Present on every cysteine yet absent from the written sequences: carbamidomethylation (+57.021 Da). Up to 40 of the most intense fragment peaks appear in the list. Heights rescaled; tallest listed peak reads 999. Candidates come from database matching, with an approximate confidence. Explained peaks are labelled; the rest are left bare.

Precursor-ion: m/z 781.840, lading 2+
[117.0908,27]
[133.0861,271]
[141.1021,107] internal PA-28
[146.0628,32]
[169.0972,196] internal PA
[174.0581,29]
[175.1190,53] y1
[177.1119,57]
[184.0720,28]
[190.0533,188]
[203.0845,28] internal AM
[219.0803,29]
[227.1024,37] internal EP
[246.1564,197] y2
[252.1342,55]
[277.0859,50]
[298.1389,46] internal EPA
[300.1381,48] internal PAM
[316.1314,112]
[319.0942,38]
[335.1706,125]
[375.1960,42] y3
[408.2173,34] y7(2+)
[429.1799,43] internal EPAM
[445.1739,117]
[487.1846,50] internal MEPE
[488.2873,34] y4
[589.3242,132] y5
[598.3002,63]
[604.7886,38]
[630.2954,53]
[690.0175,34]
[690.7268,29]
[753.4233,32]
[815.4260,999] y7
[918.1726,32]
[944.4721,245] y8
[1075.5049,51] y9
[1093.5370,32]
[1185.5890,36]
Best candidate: (carb)-M(ox)EPAMEPETLEAR
Match confidence: 0.55
Close rivals: (carb)-MEPAM(ox)EPETLEAR, 0.35
Too few site-determining ions to place the modification firmly.
Observed mass: 1561.665 Da

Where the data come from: The sample derives from Homo sapiens. Enzymatic digestion was performed using trypsin. Fragmentation by HCD.